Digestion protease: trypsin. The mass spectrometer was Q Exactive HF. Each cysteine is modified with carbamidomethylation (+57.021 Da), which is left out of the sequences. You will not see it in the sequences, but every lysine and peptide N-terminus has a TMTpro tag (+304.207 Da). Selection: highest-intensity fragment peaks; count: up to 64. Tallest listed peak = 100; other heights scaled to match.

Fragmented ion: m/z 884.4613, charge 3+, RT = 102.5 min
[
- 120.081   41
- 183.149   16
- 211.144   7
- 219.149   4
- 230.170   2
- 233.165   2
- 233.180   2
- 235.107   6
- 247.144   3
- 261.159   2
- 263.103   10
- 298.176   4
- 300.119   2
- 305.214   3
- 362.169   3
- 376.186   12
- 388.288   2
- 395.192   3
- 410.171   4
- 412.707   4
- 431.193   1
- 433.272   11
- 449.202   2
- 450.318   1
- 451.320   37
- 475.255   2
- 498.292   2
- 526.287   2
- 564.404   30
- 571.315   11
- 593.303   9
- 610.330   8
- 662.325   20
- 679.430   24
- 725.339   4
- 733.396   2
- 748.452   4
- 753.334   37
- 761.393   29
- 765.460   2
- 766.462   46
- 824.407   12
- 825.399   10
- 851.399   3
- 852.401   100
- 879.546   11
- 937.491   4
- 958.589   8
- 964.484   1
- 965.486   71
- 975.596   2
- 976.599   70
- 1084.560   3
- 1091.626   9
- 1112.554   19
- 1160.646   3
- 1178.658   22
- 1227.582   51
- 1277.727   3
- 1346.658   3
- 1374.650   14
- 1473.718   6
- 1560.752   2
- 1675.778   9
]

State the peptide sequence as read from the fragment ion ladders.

Since the precursor at m/z 884.4613 has charge 3+, its neutral mass is 2650.362 Da.

y ladder, starting at 19.018 for water plus a proton, read from the C-terminus:
y1 451.320: +432.302 = K(+304.21)
y2 564.404: +113.084 = L/I
y3 679.430: +115.026 = D
y4 766.462: +87.032 = S
y5 879.546: +113.084 = L/I
y6 976.599: +97.053 = P
y7 1091.626: +115.027 = D
y8 1178.658: +87.032 = S
y9 1277.727: +99.069 = V
What remains between the final y ion and the whole peptide (MH+)? 1373.64 = an unread stretch

Start at 1.007 (a proton) and follow the b series from the N-terminus:
b1 433.272: +432.265 = Q with the terminal +304.21
b2 593.303: +160.031 = C(+57.02)
b3 753.334: +160.031 = C(+57.02)
b4 852.401: +99.067 = V
b5 965.486: +113.085 = L/I
b6 1112.554: +147.068 = F
b7 1227.582: +115.028 = D
b8 1374.650: +147.068 = F
b9 1473.718: +99.068 = V
b10 1560.752: +87.034 = S
b11 1675.778: +115.026 = D

matched_peptide = QCCVLFDFVSDPLSDLK; calculated_mass = 2650.363 Da. The mass differences alone cannot distinguish L from I.

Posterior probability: 0.99
Fragment ions:
120.081 imm(F)
183.149 internal-PL-28
211.144 internal-PL
219.149 internal-FV-28
233.165 internal-LF-28
235.107 internal-FD-28
247.144 internal-FV
261.159 internal-LF
263.103 internal-FD
298.176 internal-PLS
300.119 internal-SDP
305.214 intact tag
362.169 internal-DFV
376.186 internal-LFD
410.171 internal-FDF
433.272 b1
449.202 internal-DFVS
451.320 y1
475.255 internal-VLFD
526.287 internal-PLSDL
564.404 y2
593.303 b2
679.430 y3
725.339 a3
748.452 y4-18
753.334 b3
766.462 y4
824.407 a4
852.401 b4
879.546 y5
937.491 a5
958.589 y6-18
965.486 b5
976.599 y6
1084.560 a6
1091.626 y7
1112.554 b6
1160.646 y8-18
1178.658 y8
1227.582 b7
1277.727 y9
1346.658 a8
1374.650 b8
1473.718 b9
1560.752 b10
1675.778 b11